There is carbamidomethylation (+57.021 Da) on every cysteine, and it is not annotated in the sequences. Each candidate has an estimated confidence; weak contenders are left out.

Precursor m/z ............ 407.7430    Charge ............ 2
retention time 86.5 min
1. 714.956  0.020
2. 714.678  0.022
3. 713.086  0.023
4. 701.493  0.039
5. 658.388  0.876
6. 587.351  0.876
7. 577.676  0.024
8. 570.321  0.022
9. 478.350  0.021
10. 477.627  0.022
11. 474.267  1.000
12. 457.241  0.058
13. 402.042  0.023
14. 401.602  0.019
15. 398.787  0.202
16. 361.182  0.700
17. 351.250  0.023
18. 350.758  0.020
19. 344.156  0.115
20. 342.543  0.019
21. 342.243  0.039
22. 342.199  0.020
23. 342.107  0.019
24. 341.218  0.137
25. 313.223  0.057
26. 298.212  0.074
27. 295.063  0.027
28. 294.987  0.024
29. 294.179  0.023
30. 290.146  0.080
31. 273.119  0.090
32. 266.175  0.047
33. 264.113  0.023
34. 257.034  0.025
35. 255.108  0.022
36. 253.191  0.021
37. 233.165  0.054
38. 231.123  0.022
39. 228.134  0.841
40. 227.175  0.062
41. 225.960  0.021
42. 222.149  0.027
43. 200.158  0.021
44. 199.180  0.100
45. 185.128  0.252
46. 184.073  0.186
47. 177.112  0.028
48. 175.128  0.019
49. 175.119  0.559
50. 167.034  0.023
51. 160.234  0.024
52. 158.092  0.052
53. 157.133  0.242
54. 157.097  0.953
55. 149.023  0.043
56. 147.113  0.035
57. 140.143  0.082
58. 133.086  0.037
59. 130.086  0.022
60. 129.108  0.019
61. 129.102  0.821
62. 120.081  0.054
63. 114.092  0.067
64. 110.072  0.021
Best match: [+43.0058]-LALLADR, 85%; or other, 15%
Molecular formula: C35H63N11O11 | Theoretical neutral mass: 813.4709 Da | Error: +0.7 ppm | Explained intensity: 84% | Bond coverage: 6 of 6 | Measured neutral mass: 813.471 Da | Order not shown by the fragments: none
Matched peaks: 129.102 [a(1)], 157.097 [b(1)], 157.133 [int. AL-CO], 158.092 [y(1)-NH3], 175.119 [y(1)], 185.128 [int. AL], 199.180 [int. LL-CO], 227.175 [int. LL], 228.134 [b(2)], 273.119 [y(2)-NH3], 290.146 [y(2)], 294.179 [y(5)++], 298.212 [int. ALL], 313.223 [a(3)], 341.218 [b(3)], 344.156 [y(3)-NH3], 361.182 [y(3)], 457.241 [y(4)-NH3], 474.267 [y(4)], 570.321 [y(5)-NH3], 587.351 [y(5)], 658.388 [y(6)]

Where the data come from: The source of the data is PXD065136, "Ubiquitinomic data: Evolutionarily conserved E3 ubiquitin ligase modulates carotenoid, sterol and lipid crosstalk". Sample from Phaffia rhodozyma. Sample conditions: strain: CBS 6938; material: cells; time: 12 h culture; extract: K-ε-GG ubiquitin remnant peptide enrichment. Digestion was done with trypsin. MS/MS on Q Exactive HF-X, fragmentation by HCD.